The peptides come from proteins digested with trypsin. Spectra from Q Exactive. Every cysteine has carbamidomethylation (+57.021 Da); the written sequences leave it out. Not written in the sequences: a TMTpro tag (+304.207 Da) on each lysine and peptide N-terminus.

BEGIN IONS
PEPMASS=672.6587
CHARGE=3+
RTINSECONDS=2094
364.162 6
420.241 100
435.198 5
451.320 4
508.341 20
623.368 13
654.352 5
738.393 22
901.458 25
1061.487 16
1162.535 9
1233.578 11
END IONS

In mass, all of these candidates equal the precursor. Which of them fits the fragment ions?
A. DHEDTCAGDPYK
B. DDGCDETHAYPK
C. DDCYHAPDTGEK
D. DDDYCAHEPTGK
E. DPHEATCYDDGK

E, peptide DPHEATCYDDGK.

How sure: 99%
Peak identities: 420.241 [b1], 901.458 [y5], 738.393 [y4], 508.341 [y2], 1061.487 [y6], 623.368 [y3], 1233.578 [y8], 1162.535 [y7], 364.162 [internal PHE], 654.352 [b3], 435.198 [internal PHEA], 451.320 [y1]